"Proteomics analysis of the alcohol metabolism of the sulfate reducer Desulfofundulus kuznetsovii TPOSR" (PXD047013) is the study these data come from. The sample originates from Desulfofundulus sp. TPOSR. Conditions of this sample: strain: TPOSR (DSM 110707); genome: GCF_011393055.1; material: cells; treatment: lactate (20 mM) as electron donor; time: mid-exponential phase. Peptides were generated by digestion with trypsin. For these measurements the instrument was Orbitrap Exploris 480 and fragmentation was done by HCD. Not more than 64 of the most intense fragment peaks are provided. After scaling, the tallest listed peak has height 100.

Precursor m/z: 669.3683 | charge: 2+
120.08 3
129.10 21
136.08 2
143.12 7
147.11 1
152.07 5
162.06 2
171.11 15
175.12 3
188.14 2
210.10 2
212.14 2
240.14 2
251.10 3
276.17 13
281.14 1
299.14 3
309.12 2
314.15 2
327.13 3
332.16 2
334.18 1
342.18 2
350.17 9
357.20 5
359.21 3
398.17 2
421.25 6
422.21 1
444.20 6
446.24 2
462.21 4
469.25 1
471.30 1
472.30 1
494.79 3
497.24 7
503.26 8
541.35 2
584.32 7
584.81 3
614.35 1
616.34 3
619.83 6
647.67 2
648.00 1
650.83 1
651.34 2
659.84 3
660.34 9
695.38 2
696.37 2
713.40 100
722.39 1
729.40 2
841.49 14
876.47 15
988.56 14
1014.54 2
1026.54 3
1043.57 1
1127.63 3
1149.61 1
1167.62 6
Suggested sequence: unidentified